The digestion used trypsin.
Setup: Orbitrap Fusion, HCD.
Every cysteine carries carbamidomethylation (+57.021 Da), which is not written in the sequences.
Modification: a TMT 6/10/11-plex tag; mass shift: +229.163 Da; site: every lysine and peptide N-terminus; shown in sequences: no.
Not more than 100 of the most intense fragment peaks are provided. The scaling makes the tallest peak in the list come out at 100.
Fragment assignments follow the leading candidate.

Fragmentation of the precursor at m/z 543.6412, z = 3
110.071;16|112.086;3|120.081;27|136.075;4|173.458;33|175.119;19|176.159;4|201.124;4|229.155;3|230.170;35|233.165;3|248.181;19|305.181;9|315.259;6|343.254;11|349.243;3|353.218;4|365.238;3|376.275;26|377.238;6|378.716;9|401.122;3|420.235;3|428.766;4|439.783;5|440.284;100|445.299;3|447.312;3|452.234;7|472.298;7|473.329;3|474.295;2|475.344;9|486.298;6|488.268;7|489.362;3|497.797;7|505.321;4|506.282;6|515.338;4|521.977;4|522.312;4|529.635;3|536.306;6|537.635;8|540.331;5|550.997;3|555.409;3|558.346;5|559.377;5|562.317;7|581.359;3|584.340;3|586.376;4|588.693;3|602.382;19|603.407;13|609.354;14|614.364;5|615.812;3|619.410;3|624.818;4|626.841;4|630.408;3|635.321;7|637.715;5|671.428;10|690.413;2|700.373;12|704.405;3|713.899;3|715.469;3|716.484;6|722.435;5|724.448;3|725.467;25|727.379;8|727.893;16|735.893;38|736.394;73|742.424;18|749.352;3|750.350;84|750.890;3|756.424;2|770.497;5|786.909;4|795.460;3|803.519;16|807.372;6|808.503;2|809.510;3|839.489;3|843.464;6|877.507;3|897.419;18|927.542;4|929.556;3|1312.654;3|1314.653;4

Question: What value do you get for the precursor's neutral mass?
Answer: A neutral mass of 1627.902 Da follows from (m/z − 1.00728) × 3.

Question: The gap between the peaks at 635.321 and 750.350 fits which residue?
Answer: The peaks are 115.029 apart, matching aspartate (D) with residue mass 115.027.

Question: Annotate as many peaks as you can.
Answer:
175.119 → y1
619.410 → y3
440.284 → y5^2
497.797 → y6^2
562.317 → y7^2
626.841 → y8^2
377.238 → b1
506.282 → b2
635.321 → b3
750.350 → b4
897.419 → b5
727.893 → b8^2
602.382 → y3-17
715.469 → y4-17
488.268 → b2-18
349.243 → a1
537.635 → precursor-18^3
112.086 → imm(R-17)
120.081 → imm(F)
230.170 → tag ion

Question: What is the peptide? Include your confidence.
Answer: FEEDFISKR
Est. probability: 0.99
Competing matches: none in contention

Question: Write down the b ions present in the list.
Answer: b1, b2, b3, b4, b5 and b8.

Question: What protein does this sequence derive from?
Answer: Sorting nexin-18 (SNX18, Q96RF0), residues 344 to 352.

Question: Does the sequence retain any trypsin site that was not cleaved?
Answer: The count is 1, after K8.